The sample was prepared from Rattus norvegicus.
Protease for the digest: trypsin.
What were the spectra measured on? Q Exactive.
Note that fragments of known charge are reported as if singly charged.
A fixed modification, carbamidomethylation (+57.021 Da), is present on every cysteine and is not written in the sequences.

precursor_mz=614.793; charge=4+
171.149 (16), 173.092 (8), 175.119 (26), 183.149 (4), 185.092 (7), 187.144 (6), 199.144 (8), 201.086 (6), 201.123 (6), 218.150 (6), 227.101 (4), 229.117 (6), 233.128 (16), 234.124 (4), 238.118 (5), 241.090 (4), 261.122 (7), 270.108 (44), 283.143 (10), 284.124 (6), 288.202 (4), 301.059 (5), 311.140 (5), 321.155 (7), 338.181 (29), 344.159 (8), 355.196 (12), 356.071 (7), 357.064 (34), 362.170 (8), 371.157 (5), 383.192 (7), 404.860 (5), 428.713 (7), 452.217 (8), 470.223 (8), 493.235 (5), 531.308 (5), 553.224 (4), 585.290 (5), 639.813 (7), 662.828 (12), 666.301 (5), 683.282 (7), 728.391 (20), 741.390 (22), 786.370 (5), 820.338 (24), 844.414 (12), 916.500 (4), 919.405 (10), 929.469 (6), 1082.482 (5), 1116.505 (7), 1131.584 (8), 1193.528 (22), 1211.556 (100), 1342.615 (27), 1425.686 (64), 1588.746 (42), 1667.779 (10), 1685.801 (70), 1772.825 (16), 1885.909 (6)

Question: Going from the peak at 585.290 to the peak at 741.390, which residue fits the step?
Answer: Difference 156.100, in line with arginine (R) (residue mass 156.101).

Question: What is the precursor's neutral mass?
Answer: Applying (m/z − 1.00728) × 4 yields 2455.143 Da.

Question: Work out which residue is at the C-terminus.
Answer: Arginine, written R.

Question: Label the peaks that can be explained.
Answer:
* 1211.556 = y9
* 1685.801 = y13
* 1425.686 = y11
* 270.108 = internal PGD
* 1588.746 = y12
* 175.119 = y1
* 741.390 = y5
* 1772.825 = y14
* 233.128 = internal PY-CO
* 662.828 = y10^2
* 1667.779 = y13-H2O
* 470.223 = internal PGDIS
* 344.159 = internal PYT-H2O
* 362.170 = internal PYT
* 173.092 = a2
* 383.192 = internal PGDI
* 261.122 = internal PY
* 428.713 = y6^2
* 185.092 = internal SP
* 201.123 = internal IS
* 1885.909 = y15
* 284.124 = b3-H2O
* 201.086 = b2
* 229.117 = internal DI
* 585.290 = y4
* 786.370 = y12-NH3^2
* 371.157 = internal TPGD
* 493.235 = y7^2
* 666.301 = b7-H2O
* 288.202 = y2
* 553.224 = b6-H2O
* 227.101 = internal PE

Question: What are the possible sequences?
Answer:
#1 EATPGDISPYTIPEEDRHCIR (confidence 99%)

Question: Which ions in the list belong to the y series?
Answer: y1, y2, y4, y5, y6, y7, y9, y10, y11, y12, y13, y14 and y15.

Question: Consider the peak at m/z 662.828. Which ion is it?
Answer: The ion observed at m/z 662.828 is y10^2. It represents the last 10 residues (IPEEDRHCIR), charge 2+.